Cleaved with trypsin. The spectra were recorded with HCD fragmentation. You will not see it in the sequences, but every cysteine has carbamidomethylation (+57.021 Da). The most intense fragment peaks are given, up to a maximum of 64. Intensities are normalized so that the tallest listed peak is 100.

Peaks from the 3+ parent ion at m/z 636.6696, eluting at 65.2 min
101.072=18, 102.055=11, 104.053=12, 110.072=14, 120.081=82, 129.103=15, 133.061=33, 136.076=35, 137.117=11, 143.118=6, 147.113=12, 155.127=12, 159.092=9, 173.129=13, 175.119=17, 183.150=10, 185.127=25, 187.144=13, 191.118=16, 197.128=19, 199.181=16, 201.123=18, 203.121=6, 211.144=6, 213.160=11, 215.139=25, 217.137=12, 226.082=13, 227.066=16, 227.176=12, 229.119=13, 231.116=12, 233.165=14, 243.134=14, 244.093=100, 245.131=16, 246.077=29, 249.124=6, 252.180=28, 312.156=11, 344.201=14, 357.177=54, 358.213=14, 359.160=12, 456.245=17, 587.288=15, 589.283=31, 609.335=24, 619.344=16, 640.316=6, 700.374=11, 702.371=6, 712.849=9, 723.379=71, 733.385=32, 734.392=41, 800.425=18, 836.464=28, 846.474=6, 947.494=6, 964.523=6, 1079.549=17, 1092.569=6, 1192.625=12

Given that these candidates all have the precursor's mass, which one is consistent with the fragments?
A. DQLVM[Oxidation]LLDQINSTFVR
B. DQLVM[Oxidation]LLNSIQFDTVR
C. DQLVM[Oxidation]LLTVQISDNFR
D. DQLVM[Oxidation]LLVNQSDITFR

Option A: DQLVM[Oxidation]LLDQINSTFVR.

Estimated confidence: confident
Peaks accounted for:
175.119  y1
609.335  y5
723.379  y6
836.464  y7
964.523  y8
1079.549  y9
1192.625  y10
244.093  b2
357.177  b3
456.245  b4
947.494  y8-NH3
226.082  b2-H2O
227.066  b2-NH3
101.072  imm Q
104.053  imm M
120.081  imm F